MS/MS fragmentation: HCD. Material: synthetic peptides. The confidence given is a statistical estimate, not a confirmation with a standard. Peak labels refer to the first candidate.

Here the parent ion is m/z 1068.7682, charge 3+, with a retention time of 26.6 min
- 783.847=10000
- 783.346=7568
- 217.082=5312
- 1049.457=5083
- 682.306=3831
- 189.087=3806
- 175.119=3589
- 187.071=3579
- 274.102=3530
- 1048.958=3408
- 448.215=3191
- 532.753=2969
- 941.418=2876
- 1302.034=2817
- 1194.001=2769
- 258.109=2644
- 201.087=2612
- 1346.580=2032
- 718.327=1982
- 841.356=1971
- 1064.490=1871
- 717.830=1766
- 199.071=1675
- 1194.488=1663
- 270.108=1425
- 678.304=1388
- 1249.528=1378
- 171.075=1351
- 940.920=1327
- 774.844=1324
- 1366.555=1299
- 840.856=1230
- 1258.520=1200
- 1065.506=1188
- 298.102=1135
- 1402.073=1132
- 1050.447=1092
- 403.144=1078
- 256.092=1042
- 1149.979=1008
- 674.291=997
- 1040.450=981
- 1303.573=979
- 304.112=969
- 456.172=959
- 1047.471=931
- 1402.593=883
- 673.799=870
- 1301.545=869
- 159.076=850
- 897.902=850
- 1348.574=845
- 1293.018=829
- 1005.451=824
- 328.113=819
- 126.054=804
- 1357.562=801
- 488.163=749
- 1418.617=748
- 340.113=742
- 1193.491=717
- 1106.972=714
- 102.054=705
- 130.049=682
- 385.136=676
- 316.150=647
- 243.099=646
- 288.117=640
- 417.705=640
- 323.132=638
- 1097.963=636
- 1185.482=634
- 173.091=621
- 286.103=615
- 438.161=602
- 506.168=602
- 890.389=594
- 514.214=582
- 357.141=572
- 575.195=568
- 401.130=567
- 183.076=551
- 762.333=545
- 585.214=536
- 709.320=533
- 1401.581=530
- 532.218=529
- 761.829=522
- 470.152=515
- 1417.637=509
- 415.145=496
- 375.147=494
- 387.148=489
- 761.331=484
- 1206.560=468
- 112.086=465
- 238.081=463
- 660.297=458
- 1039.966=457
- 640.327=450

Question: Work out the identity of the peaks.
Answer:
| m/z | ion |
|---|---|
| 175.119 | y1 |
| 448.215 | y4 |
| 678.304 | y6 |
| 417.705 | y7++ |
| 1064.490 | y9 |
| 532.753 | y9++ |
| 682.306 | y12++ |
| 717.830 | y13++ |
| 783.346 | y14++ |
| 840.856 | y15++ |
| 940.920 | y17++ |
| 1005.451 | y18++ |
| 1048.958 | y19++ |
| 1149.979 | y21++ |
| 1193.491 | y22++ |
| 1301.545 | y24++ |
| 1401.581 | y26++ |
| 217.082 | b2 |
| 274.102 | b3 |
| 403.144 | b4 |
| 660.297 | y6-H2O |
| 1047.471 | y9-NH3 |
| 1249.528 | y11-NH3 |
| 1346.580 | y12-NH3 |
| 673.799 | y12-NH3++ |
| 1417.637 | y13-NH3 |
| 709.320 | y13-NH3++ |
| 774.844 | y14-NH3++ |
| 1039.966 | y19-H2O++ |
| 1040.450 | y19-NH3++ |
| 1097.963 | y20-NH3++ |
| 1293.018 | y24-NH3++ |
| 1357.562 | y25-NH3++ |
| 199.071 | b2-H2O |
| 256.092 | b3-H2O |
| 385.136 | b4-H2O |
| 456.172 | b5-H2O |
| 585.214 | b6-H2O |
| 189.087 | a2 |
| 159.076 | internal EG-CO |
| 173.091 | internal EA-CO |
| 183.076 | internal EA-H2O |
| 187.071 | internal EG |
| 201.087 | internal EA |
| 258.109 | internal GEA |
| 270.108 | internal AES-H2O |
| 286.103 | internal SES-H2O |
| 288.117 | internal AES |
| 304.112 | internal SES |
| 316.150 | internal SLD |
| 387.148 | internal EGEA |
| 102.054 | imm. E |
| 112.086 | imm. R-NH3 |
| 718.327 | y13++ isotope |
| 783.847 | y14++ isotope |
| 841.356 | y15++ isotope |
| 941.418 | y17++ isotope |
| 1049.457 | y19++ isotope |
| 1402.073 | y26++ isotope |

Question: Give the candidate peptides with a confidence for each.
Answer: SEGEAESESSDSESLDMAPSDTERTEGSER
Probability: 99%

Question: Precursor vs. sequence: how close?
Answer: m/z (calc) = 1068.7674; error = +0.7 ppm.

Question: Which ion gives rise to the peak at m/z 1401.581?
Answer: The ion y26++ accounts for m/z 1401.581: the last 26 residues (AESESSDSESLDMAPSDTERTEGSER), charge 2+.